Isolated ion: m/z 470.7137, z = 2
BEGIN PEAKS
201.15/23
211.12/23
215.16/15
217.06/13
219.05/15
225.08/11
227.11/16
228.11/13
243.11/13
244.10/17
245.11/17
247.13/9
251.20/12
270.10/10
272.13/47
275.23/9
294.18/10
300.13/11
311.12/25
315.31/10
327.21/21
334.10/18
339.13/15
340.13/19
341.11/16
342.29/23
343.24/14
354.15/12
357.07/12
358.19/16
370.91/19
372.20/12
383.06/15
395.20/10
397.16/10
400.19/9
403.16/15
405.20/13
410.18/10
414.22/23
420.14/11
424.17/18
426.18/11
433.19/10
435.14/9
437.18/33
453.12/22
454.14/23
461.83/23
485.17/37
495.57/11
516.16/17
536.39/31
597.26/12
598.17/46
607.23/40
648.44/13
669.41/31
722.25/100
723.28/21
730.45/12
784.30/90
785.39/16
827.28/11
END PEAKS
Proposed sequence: SMDAVFDR
Estimated probability: 98%
Formula: C39H61N11O14S; Error: +0.9 ppm; Explained intensity: 25%; Bonds covered: 4 of 7; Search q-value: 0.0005; Protein match: Plipastatin synthase subunit C (ppsC, P39847); Position in protein: 53-60; Taxon: Bacillus subtilis; Residues the ladder does not order: S1-M2, F6-R8
Annotated peaks: y3 437.18, y4 536.39, y5 607.23, y6 722.25, b2 219.05, b3 334.10, b4 405.20, b2-18 201.15, p-18^2+ 461.83, y6 iso1 723.28

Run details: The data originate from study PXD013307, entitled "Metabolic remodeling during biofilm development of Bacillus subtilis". Sample from Bacillus subtilis subsp. subtilis NCIB 3610 = ATCC 6051 = DSM 10. Digestion of the proteins employed trypsin. Fragmentation: HCD. The fragment scans are low resolution (about ±0.5 m/z).